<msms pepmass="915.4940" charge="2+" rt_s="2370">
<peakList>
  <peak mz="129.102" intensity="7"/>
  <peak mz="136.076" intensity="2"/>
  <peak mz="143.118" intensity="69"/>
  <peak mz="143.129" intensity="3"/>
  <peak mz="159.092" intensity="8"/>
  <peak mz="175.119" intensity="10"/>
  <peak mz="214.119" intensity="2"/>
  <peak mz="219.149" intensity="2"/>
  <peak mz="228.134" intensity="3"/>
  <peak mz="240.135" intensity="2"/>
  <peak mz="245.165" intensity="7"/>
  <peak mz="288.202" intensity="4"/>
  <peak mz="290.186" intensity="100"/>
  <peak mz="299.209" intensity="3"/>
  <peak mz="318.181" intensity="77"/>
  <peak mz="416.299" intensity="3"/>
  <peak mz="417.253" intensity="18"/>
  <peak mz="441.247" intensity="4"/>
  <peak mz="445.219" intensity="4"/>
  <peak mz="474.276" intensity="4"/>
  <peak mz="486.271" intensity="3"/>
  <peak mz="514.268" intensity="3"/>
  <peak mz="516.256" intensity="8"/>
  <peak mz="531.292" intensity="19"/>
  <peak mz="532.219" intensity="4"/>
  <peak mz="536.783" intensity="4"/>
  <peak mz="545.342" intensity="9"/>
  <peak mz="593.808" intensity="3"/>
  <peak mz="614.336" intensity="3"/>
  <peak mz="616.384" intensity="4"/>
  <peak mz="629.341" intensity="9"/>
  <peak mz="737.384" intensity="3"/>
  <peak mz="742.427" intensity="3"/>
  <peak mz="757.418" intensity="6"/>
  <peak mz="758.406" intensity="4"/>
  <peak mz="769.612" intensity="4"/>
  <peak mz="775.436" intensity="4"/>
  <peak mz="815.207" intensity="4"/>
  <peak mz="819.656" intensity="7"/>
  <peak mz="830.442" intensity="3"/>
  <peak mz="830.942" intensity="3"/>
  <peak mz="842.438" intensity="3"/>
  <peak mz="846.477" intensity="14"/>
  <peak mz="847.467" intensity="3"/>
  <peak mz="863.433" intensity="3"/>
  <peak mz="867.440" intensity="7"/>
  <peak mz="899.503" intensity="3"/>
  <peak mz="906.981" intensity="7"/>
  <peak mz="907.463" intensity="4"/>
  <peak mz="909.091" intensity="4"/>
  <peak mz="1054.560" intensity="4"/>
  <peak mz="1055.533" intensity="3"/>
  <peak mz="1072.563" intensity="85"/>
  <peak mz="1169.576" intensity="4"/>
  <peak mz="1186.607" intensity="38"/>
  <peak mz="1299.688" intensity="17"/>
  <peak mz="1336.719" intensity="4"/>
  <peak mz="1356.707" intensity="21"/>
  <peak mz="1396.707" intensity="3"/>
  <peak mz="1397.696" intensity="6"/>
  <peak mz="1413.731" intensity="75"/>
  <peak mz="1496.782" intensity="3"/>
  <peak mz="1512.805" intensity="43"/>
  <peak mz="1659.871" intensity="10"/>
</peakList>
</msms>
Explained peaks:
175.119 → y1+ +R
288.202 → y2+ +I
416.299 → y3+ +K
545.342 → y4+ +E
775.436 → y6+ +TE
846.477 → y7+ +A
1072.563 → y9+ +PE
536.783 → y9++
1186.607 → y10+ +N
593.808 → y10++
1299.688 → y11+ +L
1356.707 → y12+ +G
1413.731 → y13+ +G
1512.805 → y14+ +V
1659.871 → y15+ +F
830.442 → y15++
318.181 → b2+ +(cam)-IF
417.253 → b3+ +V
474.276 → b4+ +G
531.292 → b5+ +G
758.406 → b7+ +LN
1055.533 → b10+ +PEA
757.418 → y6-H2O+
1054.560 → y9-H2O+
1169.576 → y10-NH3+
1396.707 → y13-NH3+
143.118 → a1+
290.186 → a2+
906.981 → prec-NH3++
214.119 → internal-VGG
228.134 → internal-LN
830.942 → y15++ isotope
Match: (cam)-IFVGGLNPEATEEKIR (probable)
Molecular formula: C81H132N22O26; Calculated mass: 1828.9683 Da; Mass error: +2.8 ppm; Matched intensity: 83%; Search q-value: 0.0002; Measured neutral mass: 1828.973 Da

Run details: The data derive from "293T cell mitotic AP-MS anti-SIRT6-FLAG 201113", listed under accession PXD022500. The sample derives from Homo sapiens. Experimental condition: strain: HEK293T; material: cells; treatment: paclitaxel (mitotic arrest); time: mitosis; medium: DMEM with 10% fetal bovine serum; extract: anti-FLAG immunoprecipitation, in-gel digest. Protease used: trypsin. Fragmentation was carried out by HCD, with Q Exactive HF as the instrument.